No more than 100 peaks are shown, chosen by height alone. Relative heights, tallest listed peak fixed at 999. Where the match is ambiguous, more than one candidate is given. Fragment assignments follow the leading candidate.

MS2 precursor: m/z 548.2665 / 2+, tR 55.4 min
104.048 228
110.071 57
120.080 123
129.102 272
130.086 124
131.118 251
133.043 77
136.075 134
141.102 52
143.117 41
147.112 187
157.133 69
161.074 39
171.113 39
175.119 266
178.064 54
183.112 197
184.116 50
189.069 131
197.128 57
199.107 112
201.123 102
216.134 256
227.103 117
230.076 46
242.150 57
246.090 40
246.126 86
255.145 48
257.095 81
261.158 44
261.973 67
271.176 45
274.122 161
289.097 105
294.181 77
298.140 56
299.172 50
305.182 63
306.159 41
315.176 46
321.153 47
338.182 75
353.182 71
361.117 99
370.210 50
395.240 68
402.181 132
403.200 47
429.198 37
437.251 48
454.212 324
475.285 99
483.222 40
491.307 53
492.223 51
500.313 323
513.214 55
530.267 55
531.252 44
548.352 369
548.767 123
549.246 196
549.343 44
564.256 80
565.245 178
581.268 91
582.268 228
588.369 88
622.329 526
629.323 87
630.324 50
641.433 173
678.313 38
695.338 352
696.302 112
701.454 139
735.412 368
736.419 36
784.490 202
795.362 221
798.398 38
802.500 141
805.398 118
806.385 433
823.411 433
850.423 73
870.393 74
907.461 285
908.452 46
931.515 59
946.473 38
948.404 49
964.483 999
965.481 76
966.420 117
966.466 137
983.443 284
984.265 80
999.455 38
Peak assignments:
m/z 175.119: y1
m/z 338.182: y2
m/z 437.251: y3
m/z 622.329: y5
m/z 735.412: y6
m/z 907.461: y8
m/z 964.483: y9
m/z 189.069: b2
m/z 246.090: b3
m/z 361.117: b4
m/z 321.153: y2-NH3
m/z 946.473: y9-H2O
m/z 513.214: b6-H2O
m/z 161.074: a2
m/z 230.076: int GGD
m/z 299.172: int LGQ
m/z 136.075: immonium Y
m/z 736.419: y6 iso1
m/z 965.481: y9 iso1
Best match: MGGDLGQVYR (99%)
Mods: none; Molecular formula: C46H74N14O15S; Calculated monoisotopic mass: 1094.5179 Da; Backbone bonds with an ion: 8 of 9; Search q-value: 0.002; Neutral mass: 1094.518 Da; Peptide ends: one end was not made by the enzyme; Residues the ladder does not order: G6-Q7

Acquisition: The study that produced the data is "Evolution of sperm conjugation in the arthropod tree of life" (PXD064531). Sample conditions: organism: Cuerna striata; material: spermatostyles (pooled from several males); extract: SDS-PAGE gel slice, in-gel tryptic digest; fraction: gel slice 2. The digesting enzyme was trypsin. Analysis was carried out on Orbitrap Fusion Lumos.